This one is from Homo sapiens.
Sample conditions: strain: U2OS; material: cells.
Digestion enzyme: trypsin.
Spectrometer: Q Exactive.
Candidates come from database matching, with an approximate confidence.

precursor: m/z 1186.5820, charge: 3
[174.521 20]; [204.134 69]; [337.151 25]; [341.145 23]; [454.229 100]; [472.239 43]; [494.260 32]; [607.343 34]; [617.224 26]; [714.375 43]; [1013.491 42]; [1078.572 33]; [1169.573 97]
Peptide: EDKVPGPLEIPSGMEDAGPGADIIGVNGQGPNLEGK, 60%; or another sequence or form, 40%
Neutral mass: 3556.724 Da
Interpreted peaks:
204.134 → y2 +GK
714.375 → y7
1013.491 → y10 +NGQ
1169.573 → y12 +GV
472.239 → b4
1078.572 → b10
454.229 → b4-H2O
341.145 → DAGP internal
494.260 → PGPLE internal
607.343 → PGPLEI internal
617.224 → PSGMED internal